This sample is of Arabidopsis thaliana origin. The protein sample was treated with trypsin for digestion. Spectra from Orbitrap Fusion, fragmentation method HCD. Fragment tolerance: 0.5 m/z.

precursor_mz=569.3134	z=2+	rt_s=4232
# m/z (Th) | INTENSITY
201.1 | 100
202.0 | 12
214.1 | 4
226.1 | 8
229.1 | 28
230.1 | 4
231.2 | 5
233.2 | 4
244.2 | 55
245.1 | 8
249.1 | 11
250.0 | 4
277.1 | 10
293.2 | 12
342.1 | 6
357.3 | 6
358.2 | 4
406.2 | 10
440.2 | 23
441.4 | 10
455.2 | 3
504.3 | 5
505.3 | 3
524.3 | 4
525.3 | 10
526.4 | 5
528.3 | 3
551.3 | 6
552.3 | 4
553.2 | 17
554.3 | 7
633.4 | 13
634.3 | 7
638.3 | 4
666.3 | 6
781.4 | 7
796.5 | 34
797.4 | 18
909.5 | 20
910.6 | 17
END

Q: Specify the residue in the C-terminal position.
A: The residue is lysine (K).

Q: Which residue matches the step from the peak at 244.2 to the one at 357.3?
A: The separation is 113.1, consistent with leucine or isoleucine (L/I) at residue mass 113.1.

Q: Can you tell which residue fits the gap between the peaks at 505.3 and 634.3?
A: Difference 129.0, in line with glutamate (E) (residue mass 129.0).

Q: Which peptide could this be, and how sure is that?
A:
1. DIIYEFIPK, probability 99%

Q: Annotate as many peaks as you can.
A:
ion	m/z
a2+	201.1
y2+	244.2
y6+	796.5
b2+	229.1
y7+	909.5
y6+ iso1	797.4
y5+	633.4
y2-H2O+	226.1
b6+	781.4
b5+	634.3
y3+	357.3
b3+	342.1
y4+	504.3
b4+	505.3
y7++	455.2

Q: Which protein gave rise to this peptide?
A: AT4G23670 protein (At4g23670, Q9SUR0), residues 99 to 107; it is shared, with other genes numbering 1.